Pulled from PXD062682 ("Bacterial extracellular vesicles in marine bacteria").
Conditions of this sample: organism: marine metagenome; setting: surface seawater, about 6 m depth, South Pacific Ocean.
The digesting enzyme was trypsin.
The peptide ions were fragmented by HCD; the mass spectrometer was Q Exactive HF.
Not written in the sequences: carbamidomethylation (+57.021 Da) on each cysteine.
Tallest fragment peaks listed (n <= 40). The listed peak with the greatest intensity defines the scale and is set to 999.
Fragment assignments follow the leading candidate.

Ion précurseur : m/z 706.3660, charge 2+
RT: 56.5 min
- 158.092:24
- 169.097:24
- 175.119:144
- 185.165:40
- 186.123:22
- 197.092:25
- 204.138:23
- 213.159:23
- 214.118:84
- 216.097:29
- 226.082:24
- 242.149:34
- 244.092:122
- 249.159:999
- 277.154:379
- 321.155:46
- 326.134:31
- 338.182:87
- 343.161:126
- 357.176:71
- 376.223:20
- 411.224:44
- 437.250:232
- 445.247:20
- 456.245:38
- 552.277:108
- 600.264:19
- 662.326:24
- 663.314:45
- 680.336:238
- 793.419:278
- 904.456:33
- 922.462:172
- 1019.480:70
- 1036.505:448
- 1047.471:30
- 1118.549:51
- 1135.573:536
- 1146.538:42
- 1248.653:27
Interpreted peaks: 175.119 -> y1 +R; 338.182 -> y2 +Y; 437.250 -> y3 +V; 793.419 -> y6 +VQE; 922.462 -> y7 +E; 1036.505 -> y8 +N; 1135.573 -> y9 +V; 1248.653 -> y10 +L; 277.154 -> b2 +YL; 376.223 -> b3 +V; 158.092 -> y1-NH3; 321.155 -> y2-NH3; 904.456 -> y7-H2O; 1019.480 -> y8-NH3; 1118.549 -> y9-NH3; 249.159 -> a2; 185.165 -> internal-LV-CO; 186.123 -> internal-VN-CO; 213.159 -> internal-LV; 214.118 -> internal-VN; 216.097 -> internal-NE-CO; 226.082 -> internal-NE-H2O; 244.092 -> internal-NE; 343.161 -> internal-VNE; 357.176 -> internal-EVQ; 456.245 -> internal-LVNE
Peptide: YLVNEVQEVYR
Assignment confidence: near certain
PTMs: none
Formula: C64H98N16O20
Monoisotopic mass: 1410.7143 Da
Precursor mass error: +2.2 ppm
Cleavages seen: 8 of 10
Neutral mass: 1410.717 Da
Specificity: one end was not made by the enzyme